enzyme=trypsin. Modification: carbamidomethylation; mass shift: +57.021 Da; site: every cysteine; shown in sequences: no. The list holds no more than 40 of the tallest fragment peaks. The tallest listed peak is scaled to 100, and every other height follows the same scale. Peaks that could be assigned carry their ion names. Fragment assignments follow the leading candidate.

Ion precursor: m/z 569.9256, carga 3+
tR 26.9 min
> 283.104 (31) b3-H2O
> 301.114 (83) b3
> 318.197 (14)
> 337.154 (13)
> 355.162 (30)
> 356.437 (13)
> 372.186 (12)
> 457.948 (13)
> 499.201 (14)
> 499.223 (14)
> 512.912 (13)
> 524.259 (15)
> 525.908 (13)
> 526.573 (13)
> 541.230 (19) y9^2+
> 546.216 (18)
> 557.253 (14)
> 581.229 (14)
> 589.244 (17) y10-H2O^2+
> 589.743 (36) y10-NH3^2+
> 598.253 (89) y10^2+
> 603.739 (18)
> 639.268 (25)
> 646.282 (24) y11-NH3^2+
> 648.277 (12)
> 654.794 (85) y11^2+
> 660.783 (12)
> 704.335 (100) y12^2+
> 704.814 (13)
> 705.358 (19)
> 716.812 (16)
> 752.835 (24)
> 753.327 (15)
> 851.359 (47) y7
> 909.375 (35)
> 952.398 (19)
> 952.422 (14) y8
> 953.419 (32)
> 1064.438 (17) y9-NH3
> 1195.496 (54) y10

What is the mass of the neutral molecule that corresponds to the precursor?
Computed: 1706.755 Da. Method: (m/z − 1.00728) × 3.

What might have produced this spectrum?
  DGQVINETSQHHDDL, 99%